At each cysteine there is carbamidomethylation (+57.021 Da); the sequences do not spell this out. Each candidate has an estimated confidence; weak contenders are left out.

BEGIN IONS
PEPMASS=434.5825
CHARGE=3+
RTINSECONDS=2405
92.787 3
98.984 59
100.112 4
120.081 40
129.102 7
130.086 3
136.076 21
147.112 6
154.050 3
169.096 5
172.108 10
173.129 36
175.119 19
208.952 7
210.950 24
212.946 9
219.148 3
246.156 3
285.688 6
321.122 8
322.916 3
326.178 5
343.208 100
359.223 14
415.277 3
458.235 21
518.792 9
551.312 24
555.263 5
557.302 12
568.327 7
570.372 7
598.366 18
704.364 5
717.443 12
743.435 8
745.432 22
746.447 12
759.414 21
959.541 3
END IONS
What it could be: {"SLGR(me)GLFVDPAR": 0.99}
Mods: methylation on R4
Elemental formula: C58H96N18O16
Cleavages seen: 7 of 11
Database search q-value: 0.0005
Protein: DDB1- and CUL4-associated factor 10 (DCAF10, Q5QP82)
Residues: 131-142
Order not shown by the fragments: S1-L2, G3-L6
Ion assignments:
175.12  y1 +R
246.16  y2 +A
343.21  y3 +P
172.11  y3 2+
458.24  y4 +D
557.30  y5 +V
551.31  y10 2+
598.37  b6
745.43  b7 +F
326.18  y3-NH3
173.13  a2
570.37  a6
717.44  a7
169.10  int(PA)
120.08  imm. F

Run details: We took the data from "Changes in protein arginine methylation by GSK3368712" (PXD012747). Source species: Homo sapiens. For digestion, trypsin was used. For these spectra the fragmentation method was HCD.